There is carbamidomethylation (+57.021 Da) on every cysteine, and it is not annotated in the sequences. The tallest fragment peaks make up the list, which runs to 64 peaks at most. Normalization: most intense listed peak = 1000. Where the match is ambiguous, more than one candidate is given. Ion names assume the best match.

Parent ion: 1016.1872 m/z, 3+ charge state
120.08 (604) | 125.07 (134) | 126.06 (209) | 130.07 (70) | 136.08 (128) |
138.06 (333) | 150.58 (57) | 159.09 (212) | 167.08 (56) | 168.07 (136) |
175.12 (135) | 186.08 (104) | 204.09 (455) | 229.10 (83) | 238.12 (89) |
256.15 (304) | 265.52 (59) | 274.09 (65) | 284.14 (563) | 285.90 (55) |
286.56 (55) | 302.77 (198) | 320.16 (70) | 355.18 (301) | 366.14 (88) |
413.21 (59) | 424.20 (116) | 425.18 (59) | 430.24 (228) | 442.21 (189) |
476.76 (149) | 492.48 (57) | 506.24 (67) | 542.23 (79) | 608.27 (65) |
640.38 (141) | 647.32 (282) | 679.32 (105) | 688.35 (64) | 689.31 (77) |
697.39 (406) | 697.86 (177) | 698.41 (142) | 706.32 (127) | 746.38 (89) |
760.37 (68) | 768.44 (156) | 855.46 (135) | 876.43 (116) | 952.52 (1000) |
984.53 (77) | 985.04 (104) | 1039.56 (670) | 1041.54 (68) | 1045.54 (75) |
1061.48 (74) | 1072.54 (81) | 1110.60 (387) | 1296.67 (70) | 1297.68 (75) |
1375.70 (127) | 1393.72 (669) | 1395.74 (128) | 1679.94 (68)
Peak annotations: 175.12 -> y1 +R, 430.24 -> y4 +PAS, 640.38 -> y6 +PL, 697.39 -> y7 +G, 768.44 -> y8 +A, 855.46 -> y9 +S, 952.52 -> y10 +P, 476.76 -> y10^2, 1039.56 -> y11 +S, 1110.60 -> y12 +A, 1296.67 -> y13 +W, 1393.72 -> y14 +P, 320.16 -> b3 +VGY, 506.24 -> b4 +W, 706.32 -> b6 +AE, 876.43 -> b8 +GL, 413.21 -> y4-NH3, 1375.70 -> y14-H2O, 688.35 -> y14-H2O^2, 1072.54 -> b10-H2O, 256.15 -> internal PW-CO, 284.14 -> internal PW, 355.18 -> internal PWA, 442.21 -> internal PWAS, 120.08 -> imm F, 136.08 -> imm Y, 159.09 -> imm W, 1297.68 -> y13+i
Assignment: VGYWAEGLTLDTSFIPWASPSAGPLPASR, 0.99
Mods: none
Molecular formula: C142H208N34O41
Theoretical neutral mass: 3045.5236 Da
Error: +5.3 ppm
Backbone bonds with an ion: 15 of 28
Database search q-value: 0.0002
Protein match: Metabotropic glutamate receptor 2 (Grm2, P31421)
Residues: 471-499
Order not fixed by the main ion series: V1-Y3, A5-E6, G7-L8, T9-I15, P24-L25, P26-S28

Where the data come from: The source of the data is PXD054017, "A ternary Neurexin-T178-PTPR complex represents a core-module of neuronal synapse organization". The study's record names Mus musculus and Rattus norvegicus. Proteins were proteolysed with trypsin. The fragments were produced by HCD.